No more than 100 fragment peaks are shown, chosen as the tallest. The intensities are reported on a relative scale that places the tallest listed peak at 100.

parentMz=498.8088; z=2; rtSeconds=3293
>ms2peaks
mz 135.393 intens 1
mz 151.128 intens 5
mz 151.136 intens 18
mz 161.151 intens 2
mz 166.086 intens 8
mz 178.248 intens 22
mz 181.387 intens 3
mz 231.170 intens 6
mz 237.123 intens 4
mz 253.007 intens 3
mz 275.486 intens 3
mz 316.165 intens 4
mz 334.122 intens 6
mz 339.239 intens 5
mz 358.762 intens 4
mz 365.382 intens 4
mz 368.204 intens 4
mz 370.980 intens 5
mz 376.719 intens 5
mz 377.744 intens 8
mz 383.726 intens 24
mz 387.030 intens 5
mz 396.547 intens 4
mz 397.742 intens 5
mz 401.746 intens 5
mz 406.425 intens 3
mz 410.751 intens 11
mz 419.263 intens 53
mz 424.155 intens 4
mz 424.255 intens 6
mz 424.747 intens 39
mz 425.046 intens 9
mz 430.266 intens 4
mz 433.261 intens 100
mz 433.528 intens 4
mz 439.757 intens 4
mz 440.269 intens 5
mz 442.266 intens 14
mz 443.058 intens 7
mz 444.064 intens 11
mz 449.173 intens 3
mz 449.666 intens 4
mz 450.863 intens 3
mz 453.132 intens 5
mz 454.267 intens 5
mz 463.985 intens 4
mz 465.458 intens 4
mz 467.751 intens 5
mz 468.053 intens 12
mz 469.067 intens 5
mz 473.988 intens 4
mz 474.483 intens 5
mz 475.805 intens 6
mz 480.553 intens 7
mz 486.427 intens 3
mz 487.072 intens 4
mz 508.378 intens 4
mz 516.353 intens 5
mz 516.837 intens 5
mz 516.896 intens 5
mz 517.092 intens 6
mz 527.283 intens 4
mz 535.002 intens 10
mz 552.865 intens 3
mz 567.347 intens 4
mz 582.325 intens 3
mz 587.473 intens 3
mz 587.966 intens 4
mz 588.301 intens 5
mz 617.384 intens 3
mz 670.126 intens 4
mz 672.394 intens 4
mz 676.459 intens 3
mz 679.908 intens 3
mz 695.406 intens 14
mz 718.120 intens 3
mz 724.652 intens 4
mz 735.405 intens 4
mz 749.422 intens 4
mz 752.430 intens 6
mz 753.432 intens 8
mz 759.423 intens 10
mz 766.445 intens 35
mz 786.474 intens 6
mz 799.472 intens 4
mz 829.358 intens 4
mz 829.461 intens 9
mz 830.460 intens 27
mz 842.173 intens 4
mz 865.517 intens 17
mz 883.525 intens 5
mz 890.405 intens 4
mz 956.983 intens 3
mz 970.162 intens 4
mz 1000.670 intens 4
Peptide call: LPKDLQAVL [very high]
Modifications: none | Molecular formula: C46H81N11O13 | Calculated mass: 995.6015 Da | Mass error: +1.5 ppm | Cleavages seen: 8 of 8 | Protein match: Protein DENND6B (DENND6B, Q8NEG7) | Species: Homo sapiens | Neutral mass: 995.603 Da
Peaks accounted for: 433.261 b8²⁺, 424.747 b8-NH3²⁺, 766.445 b7, 383.726 b7²⁺, 865.517 b8, 442.266 y8²⁺, 695.406 b6, 424.255 b8-H2O²⁺, 231.170 y2, 786.474 y7, 339.239 b3, 454.267 b4, 883.525 y8, 749.422 b7-NH3, 430.266 y4, 567.347 b5, 582.325 internal-PKDLQ

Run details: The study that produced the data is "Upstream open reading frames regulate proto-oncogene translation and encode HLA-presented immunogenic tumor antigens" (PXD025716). Sample from Homo sapiens. Experimental condition: material: CD34-enriched hematopoietic progenitor cells from mobilized blood; clinical group: benign (no hematological malignancy); extract: HLA class I peptides (W6/32 immunoaffinity); method: nano-LC-MS/MS, Orbitrap Fusion Lumos, CID, positive. Sample preparation did not include digestion with a protease. Method used for fragmentation: CID.